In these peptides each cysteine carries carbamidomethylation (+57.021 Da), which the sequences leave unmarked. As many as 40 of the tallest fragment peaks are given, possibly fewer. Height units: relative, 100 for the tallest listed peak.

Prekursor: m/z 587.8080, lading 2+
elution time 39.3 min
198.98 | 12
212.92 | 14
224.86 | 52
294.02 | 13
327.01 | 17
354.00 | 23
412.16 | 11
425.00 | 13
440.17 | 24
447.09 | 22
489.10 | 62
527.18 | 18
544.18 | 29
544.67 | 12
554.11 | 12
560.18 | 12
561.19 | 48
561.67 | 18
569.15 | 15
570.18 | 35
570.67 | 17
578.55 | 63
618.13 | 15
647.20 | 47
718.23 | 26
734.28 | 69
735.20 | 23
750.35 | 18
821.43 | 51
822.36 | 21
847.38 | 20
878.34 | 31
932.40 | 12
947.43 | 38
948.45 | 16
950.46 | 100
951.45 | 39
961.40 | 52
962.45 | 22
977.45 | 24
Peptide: SHEAEITLFK
Estimated confidence: firm
Other possibilities: nothing close
Calculated monoisotopic mass: 1173.6030 Da | Cleavages seen: 6 of 9 | Neutral mass: 1173.601 Da
Fragment ions: 294.02 = y2 +FK, 750.35 = y6, 821.43 = y7 +A, 950.46 = y8 +E, 544.18 = y9(2+) +H, 224.86 = b2 +SH, 354.00 = b3 +E, 425.00 = b4 +A, 554.11 = b5 +E, 932.40 = y8-H2O, 578.55 = precursor-H2O(2+), 822.36 = y7 isotope, 951.45 = y8 isotope

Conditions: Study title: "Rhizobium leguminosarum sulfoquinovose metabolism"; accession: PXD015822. The material is from Rhizobium cf. leguminosarum. Peptides were produced with trypsin as the protease. MS2 spectra: CID, acquired on LTQ Orbitrap Elite. MS2 resolution: low (0.5 m/z tolerance).